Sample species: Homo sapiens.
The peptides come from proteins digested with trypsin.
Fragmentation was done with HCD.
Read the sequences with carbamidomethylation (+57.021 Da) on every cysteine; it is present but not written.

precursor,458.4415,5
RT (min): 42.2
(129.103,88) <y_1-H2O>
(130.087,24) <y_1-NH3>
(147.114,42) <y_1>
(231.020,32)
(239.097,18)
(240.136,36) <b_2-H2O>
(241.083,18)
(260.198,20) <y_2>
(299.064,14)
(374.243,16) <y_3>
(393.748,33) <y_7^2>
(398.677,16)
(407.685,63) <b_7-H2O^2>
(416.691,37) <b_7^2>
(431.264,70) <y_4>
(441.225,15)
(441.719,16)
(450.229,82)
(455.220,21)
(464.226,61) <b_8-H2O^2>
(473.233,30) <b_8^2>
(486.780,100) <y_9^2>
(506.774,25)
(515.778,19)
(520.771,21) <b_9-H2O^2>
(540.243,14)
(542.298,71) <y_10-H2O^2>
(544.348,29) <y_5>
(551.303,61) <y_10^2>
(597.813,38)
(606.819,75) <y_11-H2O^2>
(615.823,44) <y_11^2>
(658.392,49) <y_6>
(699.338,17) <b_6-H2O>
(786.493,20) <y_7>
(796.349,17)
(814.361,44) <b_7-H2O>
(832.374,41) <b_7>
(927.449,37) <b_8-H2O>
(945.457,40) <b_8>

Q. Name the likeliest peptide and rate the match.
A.
1. EKEKSDDILEEGEKNLGNIK | 99%

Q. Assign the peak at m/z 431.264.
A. For m/z 431.264, the assignment is y_4: the last 4 residues (GNIK), charge 1+.